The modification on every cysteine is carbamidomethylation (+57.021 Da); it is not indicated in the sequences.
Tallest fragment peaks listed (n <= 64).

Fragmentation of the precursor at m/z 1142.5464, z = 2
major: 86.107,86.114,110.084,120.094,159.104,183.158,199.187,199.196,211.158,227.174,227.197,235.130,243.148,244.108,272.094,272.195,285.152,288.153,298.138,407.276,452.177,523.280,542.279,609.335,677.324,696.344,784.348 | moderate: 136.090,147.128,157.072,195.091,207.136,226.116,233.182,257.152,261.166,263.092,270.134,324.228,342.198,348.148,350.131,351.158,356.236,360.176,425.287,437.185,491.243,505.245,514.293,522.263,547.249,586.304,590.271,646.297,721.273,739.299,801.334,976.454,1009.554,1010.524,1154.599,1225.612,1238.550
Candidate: LLEWLDNEM(ox)DSLISSDFLK - fairly high, 90%
Modified residues: oxidation on M9
Theoretical neutral mass: 2283.0981 Da
Intensity explained: 16%
Bonds covered: 6 of 18
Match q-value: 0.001
Peaks accounted for:
- a(2), 199.19
- b(2), 227.17
- y(3), 407.28
- a(4), 514.29
- b(4), 542.28
- y(5), 609.34
- y(6), 696.34
- y(9), 1009.55

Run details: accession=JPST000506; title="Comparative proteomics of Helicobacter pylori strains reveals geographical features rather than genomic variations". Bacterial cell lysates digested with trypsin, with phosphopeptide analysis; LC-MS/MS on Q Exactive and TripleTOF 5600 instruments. Sample conditions: organism: Helicobacter pylori. Protein cleavage by trypsin.